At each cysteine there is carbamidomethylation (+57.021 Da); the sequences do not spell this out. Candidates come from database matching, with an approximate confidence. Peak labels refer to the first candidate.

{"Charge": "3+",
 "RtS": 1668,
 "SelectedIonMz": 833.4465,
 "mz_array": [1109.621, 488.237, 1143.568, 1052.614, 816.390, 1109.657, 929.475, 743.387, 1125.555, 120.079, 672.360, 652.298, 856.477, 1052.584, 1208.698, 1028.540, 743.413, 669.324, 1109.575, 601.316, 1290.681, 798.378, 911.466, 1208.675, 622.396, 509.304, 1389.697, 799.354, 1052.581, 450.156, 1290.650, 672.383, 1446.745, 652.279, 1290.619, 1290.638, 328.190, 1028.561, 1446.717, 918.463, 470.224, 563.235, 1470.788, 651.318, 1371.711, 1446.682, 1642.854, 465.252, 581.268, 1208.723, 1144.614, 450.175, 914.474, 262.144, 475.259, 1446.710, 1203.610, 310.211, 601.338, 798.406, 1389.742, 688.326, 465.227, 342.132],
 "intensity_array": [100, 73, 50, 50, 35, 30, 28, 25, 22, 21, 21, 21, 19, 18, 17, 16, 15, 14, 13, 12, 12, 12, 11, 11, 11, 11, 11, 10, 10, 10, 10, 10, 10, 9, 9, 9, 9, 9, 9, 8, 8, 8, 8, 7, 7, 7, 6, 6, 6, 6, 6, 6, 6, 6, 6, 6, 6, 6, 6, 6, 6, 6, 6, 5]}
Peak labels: 262.144 y2 +DK, 488.237 y4 +PE, 601.316 y5 +L, 672.360 y6 +A, 743.387 y7 +A, 856.477 y8 +L, 1052.584 y10 +PV, 1109.621 y11 +G, 1208.698 y12 +V, 1470.788 y14 +DF, 669.324 b7, 816.390 b8 +F, 929.475 b9 +L, 1028.540 b10 +V, 1143.568 b11 +D, 1290.638 b12 +F, 1389.697 b13 +V, 1446.717 b14 +G, 1642.854 b16 +PV, 470.224 y4-18, 651.318 b7-18, 652.298 b7-17, 798.378 b8-18, 799.354 b8-17, 911.466 b9-18, 1125.555 b11-18, 1371.711 b13-18, 310.211 internal-PVL, 328.190 internal-LVD, 342.132 internal-PED, 475.259 internal-FLVD, 120.079 Imm-F
Best match: QPDGSLAFLVDFVGPVLAALPEDK
Confidence: 99%
Not ruled out: none
Mods: none; Formula: C116H180N26O35; Share of listed intensity explained: 65%; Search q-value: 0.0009; Neutral mass: 2497.318 Da; Order taken from the database: Q1-A7, P15-V16, P21-E22, D23-K24

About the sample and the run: The sample analysed here came from Pseudomonas syringae. Peptides were produced with trypsin as the protease. The instrument in this experiment was TripleTOF 5600.